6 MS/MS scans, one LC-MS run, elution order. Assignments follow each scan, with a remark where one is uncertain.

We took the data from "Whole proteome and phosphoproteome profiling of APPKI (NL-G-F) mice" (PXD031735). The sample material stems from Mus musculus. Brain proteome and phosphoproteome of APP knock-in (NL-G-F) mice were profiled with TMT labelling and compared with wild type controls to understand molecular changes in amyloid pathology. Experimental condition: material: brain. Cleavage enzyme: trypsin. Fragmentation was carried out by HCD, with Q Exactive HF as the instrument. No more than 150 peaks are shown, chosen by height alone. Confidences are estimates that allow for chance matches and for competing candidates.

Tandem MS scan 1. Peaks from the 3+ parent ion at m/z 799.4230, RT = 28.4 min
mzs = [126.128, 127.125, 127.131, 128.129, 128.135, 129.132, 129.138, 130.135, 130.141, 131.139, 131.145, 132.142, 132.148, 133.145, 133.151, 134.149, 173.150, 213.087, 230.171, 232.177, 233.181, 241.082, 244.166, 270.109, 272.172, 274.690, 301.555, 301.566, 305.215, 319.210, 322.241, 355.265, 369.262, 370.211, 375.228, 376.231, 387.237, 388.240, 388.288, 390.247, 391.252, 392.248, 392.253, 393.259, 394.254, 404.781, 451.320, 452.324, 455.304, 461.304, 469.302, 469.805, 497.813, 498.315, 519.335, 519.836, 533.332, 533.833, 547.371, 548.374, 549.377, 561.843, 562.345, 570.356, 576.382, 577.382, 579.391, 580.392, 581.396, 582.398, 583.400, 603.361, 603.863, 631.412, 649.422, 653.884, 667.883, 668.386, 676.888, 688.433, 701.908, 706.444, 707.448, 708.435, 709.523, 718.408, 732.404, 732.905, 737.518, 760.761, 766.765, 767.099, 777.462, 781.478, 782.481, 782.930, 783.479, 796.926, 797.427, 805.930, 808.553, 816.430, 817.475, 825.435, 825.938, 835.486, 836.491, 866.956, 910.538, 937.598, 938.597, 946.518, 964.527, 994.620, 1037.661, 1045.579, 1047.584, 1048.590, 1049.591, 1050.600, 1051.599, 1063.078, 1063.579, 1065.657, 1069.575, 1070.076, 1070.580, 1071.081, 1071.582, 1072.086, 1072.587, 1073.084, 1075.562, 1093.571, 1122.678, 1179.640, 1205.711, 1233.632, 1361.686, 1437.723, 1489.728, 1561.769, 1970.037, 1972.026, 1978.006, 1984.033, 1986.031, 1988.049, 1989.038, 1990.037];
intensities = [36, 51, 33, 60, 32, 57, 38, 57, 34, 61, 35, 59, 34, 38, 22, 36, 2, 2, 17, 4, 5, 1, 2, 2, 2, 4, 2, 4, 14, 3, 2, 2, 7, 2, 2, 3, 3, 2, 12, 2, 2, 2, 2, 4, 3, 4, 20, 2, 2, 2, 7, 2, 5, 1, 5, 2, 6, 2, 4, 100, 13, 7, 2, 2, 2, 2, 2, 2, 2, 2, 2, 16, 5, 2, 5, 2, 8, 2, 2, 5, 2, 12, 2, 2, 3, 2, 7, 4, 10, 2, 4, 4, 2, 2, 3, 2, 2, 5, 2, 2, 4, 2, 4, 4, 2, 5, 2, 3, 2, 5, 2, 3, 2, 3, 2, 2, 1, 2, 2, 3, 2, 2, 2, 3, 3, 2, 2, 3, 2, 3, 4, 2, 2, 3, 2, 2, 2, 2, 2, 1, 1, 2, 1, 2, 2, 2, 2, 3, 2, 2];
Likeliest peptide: (+304.21)-K(+304.21)AEGAGT(+79.97)EEEGTPK(+304.21)
Certainty: secure, 99%
Monoisotopic mass: 2395.2454 Da
Share of listed intensity explained: 83%
Residues whose order the peaks leave open: none
Assignments: 451.320 y1, 548.374 y2, 274.690 y2^2, 649.422 y3, 706.444 y4, 835.486 y5, 964.527 y6, 1093.571 y7, 737.518 b1, 369.262 b1^2, 808.553 b2, 404.781 b2^2, 937.598 b3, 469.302 b3^2, 994.620 b4, 497.813 b4^2, 1065.657 b5, 533.332 b5^2, 1122.678 b6, 561.843 b6^2, 1561.769 b9, 631.412 y3-H2O, 688.433 y4-H2O, 817.475 y5-H2O, 946.518 y6-H2O, 1075.562 y7-H2O, 1233.632 y9-H3PO4, 1361.686 y11-H3PO4, 1205.711 b7-H3PO4, 603.361 b7-H3PO4^2, 667.883 b8-H3PO4^2, 732.404 b9-H3PO4^2, 796.926 b10-H3PO4^2, 825.435 b11-H3PO4^2, 709.523 a1, 1037.661 a5, 766.765 precursor-H3PO4^3, 305.215 tag ion, 126.128 reporter ion, 127.125 reporter ion, 127.131 reporter ion, 128.129 reporter ion, 128.135 reporter ion, 129.132 reporter ion, 129.138 reporter ion, 130.135 reporter ion, 130.141 reporter ion, 131.139 reporter ion, 131.145 reporter ion, 132.142 reporter ion, 132.148 reporter ion, 133.145 reporter ion, 133.151 reporter ion, 134.149 reporter ion, 452.324 y1 isotope, 469.805 b3^2 isotope, 498.315 b4^2 isotope, 533.833 b5^2 isotope, 549.377 y2 isotope, 562.345 b6^2 isotope, 603.863 b7-H3PO4^2 isotope, 668.386 b8-H3PO4^2 isotope, 707.448 y4 isotope, 732.905 b9-H3PO4^2 isotope, 767.099 precursor-H3PO4^3 isotope, 797.427 b10-H3PO4^2 isotope, 825.938 b11-H3PO4^2 isotope, 836.491 y5 isotope, 938.597 b3 isotope

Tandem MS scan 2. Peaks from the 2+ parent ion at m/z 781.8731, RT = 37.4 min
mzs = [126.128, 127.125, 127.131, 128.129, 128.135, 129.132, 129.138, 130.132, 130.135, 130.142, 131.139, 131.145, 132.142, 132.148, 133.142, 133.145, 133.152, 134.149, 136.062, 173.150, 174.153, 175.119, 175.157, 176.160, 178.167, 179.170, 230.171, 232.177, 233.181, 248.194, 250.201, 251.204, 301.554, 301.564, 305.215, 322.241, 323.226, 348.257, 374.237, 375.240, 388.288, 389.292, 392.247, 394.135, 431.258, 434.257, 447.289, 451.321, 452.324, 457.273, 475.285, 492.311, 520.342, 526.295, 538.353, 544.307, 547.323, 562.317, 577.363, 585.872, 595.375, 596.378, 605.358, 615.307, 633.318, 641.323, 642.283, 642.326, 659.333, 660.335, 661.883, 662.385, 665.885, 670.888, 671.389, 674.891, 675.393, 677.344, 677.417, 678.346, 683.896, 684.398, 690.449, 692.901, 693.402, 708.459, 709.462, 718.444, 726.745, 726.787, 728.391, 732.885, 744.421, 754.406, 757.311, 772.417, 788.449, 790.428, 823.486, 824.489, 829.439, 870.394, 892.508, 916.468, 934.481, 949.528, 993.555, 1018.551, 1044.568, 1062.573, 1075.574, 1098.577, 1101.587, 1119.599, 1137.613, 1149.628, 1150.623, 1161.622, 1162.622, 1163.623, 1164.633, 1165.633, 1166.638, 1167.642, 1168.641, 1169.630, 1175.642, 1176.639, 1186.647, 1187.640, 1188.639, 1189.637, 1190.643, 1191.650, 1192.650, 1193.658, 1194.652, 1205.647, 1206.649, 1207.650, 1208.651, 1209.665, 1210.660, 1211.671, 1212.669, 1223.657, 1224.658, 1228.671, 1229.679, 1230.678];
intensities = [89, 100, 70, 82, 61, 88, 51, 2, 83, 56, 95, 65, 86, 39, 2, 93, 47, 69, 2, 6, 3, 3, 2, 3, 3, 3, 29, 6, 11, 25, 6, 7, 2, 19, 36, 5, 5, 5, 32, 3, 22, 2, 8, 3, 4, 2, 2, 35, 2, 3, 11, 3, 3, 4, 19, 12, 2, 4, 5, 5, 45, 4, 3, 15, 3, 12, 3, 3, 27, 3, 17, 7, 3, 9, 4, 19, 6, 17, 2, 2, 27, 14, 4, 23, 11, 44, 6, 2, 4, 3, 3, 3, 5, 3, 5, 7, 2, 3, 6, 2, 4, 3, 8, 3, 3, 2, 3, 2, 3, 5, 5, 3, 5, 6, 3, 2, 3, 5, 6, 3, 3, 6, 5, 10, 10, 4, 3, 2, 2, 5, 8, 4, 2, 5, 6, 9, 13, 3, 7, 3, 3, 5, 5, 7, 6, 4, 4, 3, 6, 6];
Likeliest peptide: (+304.21)-S(+79.97)TS(+79.97)DIGSK(+304.21)
Certainty: favoured, 70%
Runners-up: (+304.21)-ST(+79.97)S(+79.97)DIGSK(+304.21), outside chance, 30%
Assignments, assuming the first: 451.321 y1, 538.353 y2, 595.375 y3, 708.459 y4, 823.486 y5, 520.342 y2-H2O, 577.363 y3-H2O, 690.449 y4-H2O, 892.508 y6-H3PO4, 993.555 y7-H3PO4, 475.285 b2-H3PO4, 642.283 b3-H3PO4, 757.311 b4-H3PO4, 870.394 b5-H3PO4, 732.885 precursor-H3PO4^2, 305.215 tag ion, 126.128 reporter ion, 127.125 reporter ion, 127.131 reporter ion, 128.129 reporter ion, 128.135 reporter ion, 129.132 reporter ion, 129.138 reporter ion, 130.132 reporter ion, 130.135 reporter ion, 130.142 reporter ion, 131.139 reporter ion, 131.145 reporter ion, 132.142 reporter ion, 132.148 reporter ion, 133.142 reporter ion, 133.145 reporter ion, 133.152 reporter ion, 134.149 reporter ion, 452.324 y1 isotope, 596.378 y3 isotope, 709.462 y4 isotope, 824.489 y5 isotope

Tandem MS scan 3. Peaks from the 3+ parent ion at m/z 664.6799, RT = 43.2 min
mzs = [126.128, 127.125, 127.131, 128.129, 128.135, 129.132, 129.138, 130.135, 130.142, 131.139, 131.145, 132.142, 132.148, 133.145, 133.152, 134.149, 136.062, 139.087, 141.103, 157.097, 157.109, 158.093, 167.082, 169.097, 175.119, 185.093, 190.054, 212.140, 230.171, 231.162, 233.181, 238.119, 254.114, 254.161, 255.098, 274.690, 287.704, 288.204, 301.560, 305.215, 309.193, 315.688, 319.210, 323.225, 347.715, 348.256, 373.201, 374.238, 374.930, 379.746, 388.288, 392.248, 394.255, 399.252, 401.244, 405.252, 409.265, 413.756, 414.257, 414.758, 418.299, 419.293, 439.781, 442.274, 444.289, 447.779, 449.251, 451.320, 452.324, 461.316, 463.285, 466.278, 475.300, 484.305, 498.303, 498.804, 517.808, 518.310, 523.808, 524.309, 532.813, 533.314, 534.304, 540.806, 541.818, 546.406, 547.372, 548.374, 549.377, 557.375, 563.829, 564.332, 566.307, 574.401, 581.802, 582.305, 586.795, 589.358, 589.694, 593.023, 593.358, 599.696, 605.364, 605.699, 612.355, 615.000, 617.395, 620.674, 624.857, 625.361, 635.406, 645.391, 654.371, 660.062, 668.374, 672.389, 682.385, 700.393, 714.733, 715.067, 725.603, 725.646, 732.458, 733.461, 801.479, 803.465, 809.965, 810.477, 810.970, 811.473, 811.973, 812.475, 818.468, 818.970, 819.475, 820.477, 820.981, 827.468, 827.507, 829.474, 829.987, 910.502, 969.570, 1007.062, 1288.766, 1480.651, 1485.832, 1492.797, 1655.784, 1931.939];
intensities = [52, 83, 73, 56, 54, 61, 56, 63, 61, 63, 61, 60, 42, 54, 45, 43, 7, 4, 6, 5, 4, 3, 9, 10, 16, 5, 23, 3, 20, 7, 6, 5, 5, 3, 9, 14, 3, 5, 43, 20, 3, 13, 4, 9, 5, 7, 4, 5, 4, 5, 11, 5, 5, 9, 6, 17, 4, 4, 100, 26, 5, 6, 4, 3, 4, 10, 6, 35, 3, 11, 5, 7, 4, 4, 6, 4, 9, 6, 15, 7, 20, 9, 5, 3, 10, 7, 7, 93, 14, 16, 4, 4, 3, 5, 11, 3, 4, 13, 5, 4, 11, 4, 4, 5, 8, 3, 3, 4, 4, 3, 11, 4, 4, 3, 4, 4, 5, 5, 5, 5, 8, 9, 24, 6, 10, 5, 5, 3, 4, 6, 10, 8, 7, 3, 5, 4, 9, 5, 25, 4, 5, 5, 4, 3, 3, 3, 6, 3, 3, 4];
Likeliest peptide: (+304.21)-RLPSS(+79.97)PAS(+79.97)PSPK(+304.21)
Certainty: secure, 98%
Monoisotopic mass: 1991.0139 Da
Share of listed intensity explained: 67%
Residues whose order the peaks leave open: P3-S4, S5-S8
Assignments: 451.320 y1, 548.374 y2, 274.690 y2^2, 635.406 y3, 732.458 y4, 461.316 b1, 231.162 b1^2, 574.401 b2, 287.704 b2^2, 379.746 b4^2, 617.395 y3-H2O, 801.479 y5-H3PO4, 401.244 y5-H3PO4^2, 969.570 y7-H3PO4, 557.375 b2-NH3, 827.507 b5-H3PO4, 414.257 b5-H3PO4^2, 498.303 b7-H3PO4^2, 581.802 b8-H3PO4^2, 546.406 a2, 305.215 tag ion, 126.128 reporter ion, 127.125 reporter ion, 127.131 reporter ion, 128.129 reporter ion, 128.135 reporter ion, 129.132 reporter ion, 129.138 reporter ion, 130.135 reporter ion, 130.142 reporter ion, 131.139 reporter ion, 131.145 reporter ion, 132.142 reporter ion, 132.148 reporter ion, 133.145 reporter ion, 133.152 reporter ion, 134.149 reporter ion, 414.758 b5-H3PO4^2 isotope, 452.324 y1 isotope, 498.804 b7-H3PO4^2 isotope, 549.377 y2 isotope, 582.305 b8-H3PO4^2 isotope, 733.461 y4 isotope

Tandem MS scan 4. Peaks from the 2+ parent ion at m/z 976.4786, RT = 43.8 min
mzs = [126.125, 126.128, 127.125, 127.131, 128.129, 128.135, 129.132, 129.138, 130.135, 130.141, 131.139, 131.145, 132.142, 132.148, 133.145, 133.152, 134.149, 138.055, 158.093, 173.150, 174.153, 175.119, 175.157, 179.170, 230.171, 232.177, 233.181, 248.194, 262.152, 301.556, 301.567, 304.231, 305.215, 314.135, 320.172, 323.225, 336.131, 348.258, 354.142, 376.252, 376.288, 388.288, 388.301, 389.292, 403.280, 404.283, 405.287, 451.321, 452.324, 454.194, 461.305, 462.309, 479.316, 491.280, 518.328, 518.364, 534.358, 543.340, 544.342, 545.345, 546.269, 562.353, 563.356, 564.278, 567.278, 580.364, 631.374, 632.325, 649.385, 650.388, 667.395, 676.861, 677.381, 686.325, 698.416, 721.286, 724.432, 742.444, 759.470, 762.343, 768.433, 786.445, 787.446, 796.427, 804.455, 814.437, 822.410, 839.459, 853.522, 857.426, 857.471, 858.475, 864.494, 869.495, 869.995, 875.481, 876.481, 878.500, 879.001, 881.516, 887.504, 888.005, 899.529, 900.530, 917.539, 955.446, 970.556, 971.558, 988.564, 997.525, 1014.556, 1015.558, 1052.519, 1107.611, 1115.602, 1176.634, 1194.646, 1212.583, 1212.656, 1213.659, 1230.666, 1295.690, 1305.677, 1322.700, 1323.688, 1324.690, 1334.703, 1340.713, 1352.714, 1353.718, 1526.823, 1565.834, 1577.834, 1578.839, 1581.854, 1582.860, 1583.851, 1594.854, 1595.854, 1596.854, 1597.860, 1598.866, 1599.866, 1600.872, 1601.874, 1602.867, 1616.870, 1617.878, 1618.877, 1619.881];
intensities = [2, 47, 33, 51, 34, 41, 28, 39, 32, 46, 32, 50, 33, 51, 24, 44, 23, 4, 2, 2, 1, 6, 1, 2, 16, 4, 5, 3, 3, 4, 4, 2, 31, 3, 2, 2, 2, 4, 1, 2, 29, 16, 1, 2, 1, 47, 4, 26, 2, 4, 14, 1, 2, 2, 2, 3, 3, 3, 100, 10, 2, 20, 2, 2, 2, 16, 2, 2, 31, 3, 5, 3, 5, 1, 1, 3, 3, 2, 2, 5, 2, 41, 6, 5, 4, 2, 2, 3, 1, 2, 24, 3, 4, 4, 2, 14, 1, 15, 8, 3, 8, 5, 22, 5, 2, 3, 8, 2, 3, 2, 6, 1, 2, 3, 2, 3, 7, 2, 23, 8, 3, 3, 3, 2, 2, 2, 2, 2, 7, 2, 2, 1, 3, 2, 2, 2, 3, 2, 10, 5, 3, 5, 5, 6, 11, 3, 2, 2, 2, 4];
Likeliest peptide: (+304.21)-VGT(+79.97)PTDIHS(+79.97)EK(+304.21)
Certainty: secure, 99%
Monoisotopic mass: 1950.9350 Da
Share of listed intensity explained: 76%
Residues whose order the peaks leave open: T3-D6, I7-S9
Assignments: 451.321 y1, 580.364 y2, 404.283 b1, 461.305 b2, 955.446 b6, 562.353 y2-H2O, 649.385 y3-H3PO4, 786.445 y4-H3PO4, 899.529 y5-H3PO4, 1014.556 y6-H3PO4, 1115.602 y7-H3PO4, 1212.656 y8-H3PO4, 544.342 b3-H3PO4, 742.444 b5-H3PO4, 822.410 b5-H2O, 857.471 b6-H3PO4, 970.556 b7-H3PO4, 1107.611 b8-H3PO4, 376.288 a1, 314.135 internal PTD, 564.278 internal PTDIH, 305.215 tag ion, 126.125 reporter ion, 126.128 reporter ion, 127.125 reporter ion, 127.131 reporter ion, 128.129 reporter ion, 128.135 reporter ion, 129.132 reporter ion, 129.138 reporter ion, 130.135 reporter ion, 130.141 reporter ion, 131.139 reporter ion, 131.145 reporter ion, 132.142 reporter ion, 132.148 reporter ion, 133.145 reporter ion, 133.152 reporter ion, 134.149 reporter ion, 405.287 b1 isotope, 452.324 y1 isotope, 462.309 b2 isotope, 545.345 b3-H3PO4 isotope, 563.356 y2-H2O isotope, 650.388 y3-H3PO4 isotope, 787.446 y4-H3PO4 isotope, 858.475 b6-H3PO4 isotope, 900.530 y5-H3PO4 isotope, 971.558 b7-H3PO4 isotope, 1015.558 y6-H3PO4 isotope, 1213.659 y8-H3PO4 isotope

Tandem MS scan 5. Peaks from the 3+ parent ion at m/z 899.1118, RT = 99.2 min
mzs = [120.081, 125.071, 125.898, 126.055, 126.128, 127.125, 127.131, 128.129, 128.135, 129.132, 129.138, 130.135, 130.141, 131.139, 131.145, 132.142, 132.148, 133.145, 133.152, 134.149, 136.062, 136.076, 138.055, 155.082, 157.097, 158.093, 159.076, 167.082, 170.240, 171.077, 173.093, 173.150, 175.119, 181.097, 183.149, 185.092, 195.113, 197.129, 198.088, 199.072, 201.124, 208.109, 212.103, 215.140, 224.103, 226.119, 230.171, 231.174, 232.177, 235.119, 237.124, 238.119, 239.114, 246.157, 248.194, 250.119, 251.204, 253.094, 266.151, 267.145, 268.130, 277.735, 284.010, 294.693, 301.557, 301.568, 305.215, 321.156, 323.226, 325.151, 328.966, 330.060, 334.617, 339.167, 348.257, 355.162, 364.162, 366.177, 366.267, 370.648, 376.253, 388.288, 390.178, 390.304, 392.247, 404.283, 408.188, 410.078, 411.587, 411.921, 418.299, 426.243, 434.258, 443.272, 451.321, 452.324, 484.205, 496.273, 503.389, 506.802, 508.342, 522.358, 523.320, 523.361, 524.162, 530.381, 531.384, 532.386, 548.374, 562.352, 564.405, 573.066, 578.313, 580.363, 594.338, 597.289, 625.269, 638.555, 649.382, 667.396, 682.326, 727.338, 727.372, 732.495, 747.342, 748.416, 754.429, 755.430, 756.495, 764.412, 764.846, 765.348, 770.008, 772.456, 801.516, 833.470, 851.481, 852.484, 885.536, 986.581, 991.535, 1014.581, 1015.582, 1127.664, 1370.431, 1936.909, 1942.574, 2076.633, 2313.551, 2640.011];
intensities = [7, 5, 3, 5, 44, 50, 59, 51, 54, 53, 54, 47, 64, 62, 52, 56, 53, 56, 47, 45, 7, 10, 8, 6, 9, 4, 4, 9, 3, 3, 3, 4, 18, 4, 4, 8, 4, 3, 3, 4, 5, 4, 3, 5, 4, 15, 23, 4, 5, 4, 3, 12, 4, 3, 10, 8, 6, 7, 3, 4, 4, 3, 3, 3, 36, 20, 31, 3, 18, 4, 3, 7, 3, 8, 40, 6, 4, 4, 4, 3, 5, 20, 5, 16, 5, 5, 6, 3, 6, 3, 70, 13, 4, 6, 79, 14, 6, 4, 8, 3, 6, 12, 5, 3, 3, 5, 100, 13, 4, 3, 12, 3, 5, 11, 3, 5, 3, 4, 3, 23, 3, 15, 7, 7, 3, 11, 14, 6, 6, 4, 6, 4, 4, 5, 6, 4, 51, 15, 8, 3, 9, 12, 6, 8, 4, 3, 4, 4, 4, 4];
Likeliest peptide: (+304.21)-IIPQEELNS(+79.97)PTS(+79.97)APSSEK(+304.21)
Certainty: probable, 85%
Runners-up: (+304.21)-IIPQEELNSPT(+79.97)S(+79.97)APSSEK(+304.21), outside chance, 10%
Monoisotopic mass: 2694.3052 Da
Share of listed intensity explained: 69%
Residues whose order the peaks leave open: P3-Q4, N8-A13
Assignments, assuming the first: 451.321 y1, 580.363 y2, 667.396 y3, 754.429 y4, 851.481 y5, 426.243 y5^2, 418.299 b1, 531.384 b2, 756.495 b4, 885.536 b5, 1014.581 b6, 1127.664 b7, 562.352 y2-H2O, 649.382 y3-H2O, 833.470 y5-H2O, 991.535 y7-H3PO4, 496.273 y7-H3PO4^2, 390.304 a1, 503.389 a2, 986.581 a6, 157.097 internal PS-CO, 167.082 internal PS-H2O, 185.092 internal PS, 226.119 internal PQ, 355.162 internal PQE, 484.205 internal PQEE, 597.289 internal PQEEL, 305.215 tag ion, 126.128 reporter ion, 127.125 reporter ion, 127.131 reporter ion, 128.129 reporter ion, 128.135 reporter ion, 129.132 reporter ion, 129.138 reporter ion, 130.135 reporter ion, 130.141 reporter ion, 131.139 reporter ion, 131.145 reporter ion, 132.142 reporter ion, 132.148 reporter ion, 133.145 reporter ion, 133.152 reporter ion, 134.149 reporter ion, 452.324 y1 isotope, 532.386 b2 isotope, 755.430 y4 isotope, 852.484 y5 isotope, 1015.582 b6 isotope

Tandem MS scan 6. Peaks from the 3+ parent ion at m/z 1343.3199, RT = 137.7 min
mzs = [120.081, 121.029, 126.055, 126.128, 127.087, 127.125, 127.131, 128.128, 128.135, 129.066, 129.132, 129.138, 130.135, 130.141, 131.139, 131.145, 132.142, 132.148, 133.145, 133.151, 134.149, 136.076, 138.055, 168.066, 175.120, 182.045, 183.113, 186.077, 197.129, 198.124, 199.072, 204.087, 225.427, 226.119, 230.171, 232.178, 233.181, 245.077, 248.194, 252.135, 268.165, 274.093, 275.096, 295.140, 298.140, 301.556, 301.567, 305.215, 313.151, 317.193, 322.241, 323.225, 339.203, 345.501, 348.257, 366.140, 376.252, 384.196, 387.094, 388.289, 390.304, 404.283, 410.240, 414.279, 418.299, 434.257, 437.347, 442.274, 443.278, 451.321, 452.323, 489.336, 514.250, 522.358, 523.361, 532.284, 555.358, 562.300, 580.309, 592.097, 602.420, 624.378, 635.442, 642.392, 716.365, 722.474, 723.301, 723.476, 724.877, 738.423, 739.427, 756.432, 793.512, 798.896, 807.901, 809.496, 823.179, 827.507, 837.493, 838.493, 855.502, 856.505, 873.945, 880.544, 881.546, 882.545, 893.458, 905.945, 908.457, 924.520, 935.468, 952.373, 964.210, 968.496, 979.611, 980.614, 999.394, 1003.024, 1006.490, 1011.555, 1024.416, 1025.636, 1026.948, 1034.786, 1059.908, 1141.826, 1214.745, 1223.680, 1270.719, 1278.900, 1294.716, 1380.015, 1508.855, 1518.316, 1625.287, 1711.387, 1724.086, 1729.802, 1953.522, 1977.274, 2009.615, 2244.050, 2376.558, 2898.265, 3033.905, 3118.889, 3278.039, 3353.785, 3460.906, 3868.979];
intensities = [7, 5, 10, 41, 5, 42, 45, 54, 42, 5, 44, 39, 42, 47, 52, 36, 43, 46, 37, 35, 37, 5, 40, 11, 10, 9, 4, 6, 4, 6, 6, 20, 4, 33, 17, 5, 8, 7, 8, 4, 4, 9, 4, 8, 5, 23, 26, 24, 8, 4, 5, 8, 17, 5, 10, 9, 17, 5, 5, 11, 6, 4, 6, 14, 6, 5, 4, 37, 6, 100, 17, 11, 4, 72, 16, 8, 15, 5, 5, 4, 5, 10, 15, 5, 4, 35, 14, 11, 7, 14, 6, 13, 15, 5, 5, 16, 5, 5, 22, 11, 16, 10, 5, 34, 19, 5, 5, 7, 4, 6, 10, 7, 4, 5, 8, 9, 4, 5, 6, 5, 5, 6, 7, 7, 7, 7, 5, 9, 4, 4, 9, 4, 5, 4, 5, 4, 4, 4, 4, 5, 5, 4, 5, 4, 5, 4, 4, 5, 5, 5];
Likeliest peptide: (+304.21)-HLSNVS(+79.97)STGSIDM(+15.99)VDS(+79.97)PQLATLADEVSASLAK(+304.21)
Certainty: outside chance, 30%
Runners-up: (+304.21)-HLSNVSS(+79.97)TGSIDM(+15.99)VDS(+79.97)PQLATLADEVSASLAK(+304.21), outside chance, 25%; (+304.21)-HLSNVSSTGS(+79.97)IDM(+15.99)VDS(+79.97)PQLATLADEVSASLAK(+304.21), outside chance, 15%; (+304.21)-HLSNVSST(+79.97)GSIDM(+15.99)VDS(+79.97)PQLATLADEVSASLAK(+304.21), outside chance, 10%; another sequence or form, outside chance, 20%
Assignments, assuming the first: 451.321 y1, 522.358 y2, 635.442 y3, 722.474 y4, 793.512 y5, 880.544 y6, 979.611 y7, 1223.680 y9, 1294.716 y10, 1508.855 y12, 442.274 b1, 555.358 b2, 642.392 b3, 756.432 b4, 855.502 b5, 624.378 b3-H2O, 738.423 b4-H2O, 837.493 b5-H2O, 924.520 b6-H3PO4, 1011.555 b7-H3PO4, 414.279 a1, 827.507 a5, 198.124 internal PQ-CO, 226.119 internal PQ, 245.077 internal DE, 339.203 internal PQL, 410.240 internal PQLA, 305.215 tag ion, 126.128 reporter ion, 127.125 reporter ion, 127.131 reporter ion, 128.128 reporter ion, 128.135 reporter ion, 129.132 reporter ion, 129.138 reporter ion, 130.135 reporter ion, 130.141 reporter ion, 131.139 reporter ion, 131.145 reporter ion, 132.142 reporter ion, 132.148 reporter ion, 133.145 reporter ion, 133.151 reporter ion, 134.149 reporter ion, 443.278 b1 isotope, 452.323 y1 isotope, 523.361 y2 isotope, 723.476 y4 isotope, 739.427 b4-H2O isotope, 838.493 b5-H2O isotope, 856.505 b5 isotope, 881.546 y6 isotope, 882.545 y6 2nd isotope, 980.614 y7 isotope